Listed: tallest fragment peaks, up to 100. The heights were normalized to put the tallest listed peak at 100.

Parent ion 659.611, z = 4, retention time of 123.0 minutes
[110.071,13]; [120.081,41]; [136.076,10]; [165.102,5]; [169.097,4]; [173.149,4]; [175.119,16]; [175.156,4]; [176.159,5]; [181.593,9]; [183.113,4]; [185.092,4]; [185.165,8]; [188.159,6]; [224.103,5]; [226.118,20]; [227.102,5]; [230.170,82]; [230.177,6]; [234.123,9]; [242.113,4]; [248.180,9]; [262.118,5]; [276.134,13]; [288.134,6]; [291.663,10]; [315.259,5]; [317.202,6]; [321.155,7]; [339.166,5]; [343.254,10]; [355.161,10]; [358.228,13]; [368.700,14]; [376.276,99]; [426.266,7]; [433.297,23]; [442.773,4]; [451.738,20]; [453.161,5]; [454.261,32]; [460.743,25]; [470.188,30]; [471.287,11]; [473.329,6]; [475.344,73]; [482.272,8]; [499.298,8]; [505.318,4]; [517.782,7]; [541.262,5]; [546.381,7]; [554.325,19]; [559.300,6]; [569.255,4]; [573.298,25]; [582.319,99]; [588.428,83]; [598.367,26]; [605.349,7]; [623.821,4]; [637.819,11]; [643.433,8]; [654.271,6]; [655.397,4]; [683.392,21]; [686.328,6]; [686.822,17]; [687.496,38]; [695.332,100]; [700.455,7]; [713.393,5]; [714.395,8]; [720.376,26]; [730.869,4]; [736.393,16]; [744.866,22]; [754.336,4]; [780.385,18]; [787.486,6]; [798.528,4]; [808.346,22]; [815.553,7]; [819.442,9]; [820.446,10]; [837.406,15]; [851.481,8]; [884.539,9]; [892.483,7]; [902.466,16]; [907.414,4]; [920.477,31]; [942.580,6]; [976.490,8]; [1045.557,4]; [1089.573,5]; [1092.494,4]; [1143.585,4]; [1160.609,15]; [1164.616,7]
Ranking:
1. [TMT6plex]-SHQPGPSPQEDVANFQVLVK[TMT6plex] (secure, 99%)
Calculated monoisotopic mass: 2634.4171 Da; Protein match: Solute carrier family 15 member 3 (SLC15A3, A0A480MV35); Precursor neutral mass: 2634.415 Da
Peak annotations:
mz,ion
110.07,immonium H
120.08,immonium F
185.09,int(PS)
224.10,int(GPS-18)
226.12,int(QP)
230.17,tag ion
234.12,int(NF-28)
242.11,int(GPS)
262.12,int(NF)
276.13,int(FQ)
291.66,b3^2+
317.20,b1
339.17,int(PGPS)
355.16,int(PQE)
368.70,b5^2+
376.28,y1
426.27,a2
451.74,b7-18^2+
454.26,b2
460.74,b7^2+
470.19,int(PQED)
475.34,y2
554.33,a3
569.26,int(PQEDV)
573.30,b9^2+
582.32,b3
588.43,y3
637.82,b10^2+
654.27,int(PSPQED)
686.33,b11-18^2+
686.82,b11-17^2+
687.50,y4
695.33,b11^2+
736.39,b5
744.87,b12^2+
780.39,b13^2+
798.53,y5-17
815.55,y5
837.41,b14^2+
892.48,a7
902.47,b7-18
920.48,b7

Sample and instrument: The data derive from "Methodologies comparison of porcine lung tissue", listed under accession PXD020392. The biological source of the sample is Sus scrofa domesticus. Proteins were digested with trypsin. These are HCD spectra acquired on Orbitrap Fusion Lumos.